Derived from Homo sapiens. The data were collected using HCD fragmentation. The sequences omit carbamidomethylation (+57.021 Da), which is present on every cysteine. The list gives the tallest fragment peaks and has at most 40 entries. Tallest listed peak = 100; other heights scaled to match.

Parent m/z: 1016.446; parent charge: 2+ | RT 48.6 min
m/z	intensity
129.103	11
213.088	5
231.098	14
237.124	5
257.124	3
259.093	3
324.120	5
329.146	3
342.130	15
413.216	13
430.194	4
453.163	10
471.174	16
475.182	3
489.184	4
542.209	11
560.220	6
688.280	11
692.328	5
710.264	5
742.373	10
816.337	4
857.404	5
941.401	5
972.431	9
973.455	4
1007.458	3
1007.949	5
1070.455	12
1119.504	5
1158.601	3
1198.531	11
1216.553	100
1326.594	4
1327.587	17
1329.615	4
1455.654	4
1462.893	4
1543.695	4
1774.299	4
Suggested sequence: EETEAQQPFDDSLEHEK - confident
Elemental formula: C85H126N22O36
Matched intensity: 78%
Peaks accounted for:
- 129.103: y1-H2O
- 231.098: a2
- 257.124: internal-QQ
- 259.093: b2
- 329.146: internal-EAQ
- 342.130: b3-H2O
- 413.216: y3
- 430.194: internal-TEAQ
- 471.174: b4-H2O
- 475.182: internal-PFDD
- 489.184: b4
- 542.209: b5-H2O
- 560.220: b5
- 688.280: b6
- 742.373: y6
- 816.337: b7
- 857.404: y7
- 972.431: y8
- 1119.504: y9
- 1198.531: y10-H2O
- 1216.553: y10
- 1326.594: y11-H2O
- 1327.587: y11-NH3
- 1455.654: y12-NH3
- 1543.695: y13